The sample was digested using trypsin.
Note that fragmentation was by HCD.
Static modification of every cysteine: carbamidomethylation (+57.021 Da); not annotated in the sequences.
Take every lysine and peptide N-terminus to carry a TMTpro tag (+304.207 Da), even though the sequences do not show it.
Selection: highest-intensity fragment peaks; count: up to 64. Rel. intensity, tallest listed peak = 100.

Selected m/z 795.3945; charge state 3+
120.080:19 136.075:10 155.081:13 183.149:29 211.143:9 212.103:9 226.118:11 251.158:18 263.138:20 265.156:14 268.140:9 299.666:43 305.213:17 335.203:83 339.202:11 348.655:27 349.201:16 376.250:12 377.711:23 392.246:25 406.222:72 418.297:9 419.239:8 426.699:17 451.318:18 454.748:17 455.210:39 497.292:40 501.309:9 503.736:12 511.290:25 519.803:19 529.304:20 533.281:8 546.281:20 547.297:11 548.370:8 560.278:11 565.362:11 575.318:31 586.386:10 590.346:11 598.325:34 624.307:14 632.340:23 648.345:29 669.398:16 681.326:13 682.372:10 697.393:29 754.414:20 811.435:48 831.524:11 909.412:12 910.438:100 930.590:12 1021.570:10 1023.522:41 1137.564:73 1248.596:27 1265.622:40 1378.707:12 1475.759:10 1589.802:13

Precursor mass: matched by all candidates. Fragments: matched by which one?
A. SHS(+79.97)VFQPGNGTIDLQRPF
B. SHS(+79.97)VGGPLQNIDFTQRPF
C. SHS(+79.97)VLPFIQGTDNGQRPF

It's B: SHS(+79.97)VGGPLQNIDFTQRPF.

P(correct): 99%
Peak labels: 263.138 y2, 419.239 y3, 547.297 y4, 648.345 y5, 910.438 y7, 1023.522 y8, 1137.564 y9, 1265.622 y10, 1378.707 y11, 1475.759 y12, 1589.802 y14, 392.246 b1, 529.304 b2, 265.156 b2^2+, 348.655 b3^2+, 426.699 b5^2+, 909.412 b6, 455.210 b6^2+, 503.736 b7^2+, 560.278 b8^2+, 624.307 b9^2+, 681.326 b10^2+, 1248.596 y10-NH3, 511.290 b2-H2O, 598.325 b3-H3PO4, 299.666 b3-H3PO4^2+, 697.393 b4-H3PO4, 349.201 b4-H3PO4^2+, 754.414 b5-H3PO4, 377.711 b5-H3PO4^2+, 811.435 b6-H3PO4, 406.222 b6-H3PO4^2+, 454.748 b7-H3PO4^2+, 1021.570 b8-H3PO4, 575.318 b9-H3PO4^2+, 632.340 b10-H3PO4^2+, 501.309 a2, 155.081 internal GP, 183.149 internal PL-CO, 211.143 internal PL, 212.103 internal GGP, 339.202 internal PLQ, 533.281 internal FTQR, 120.080 imm F, 305.213 tag ion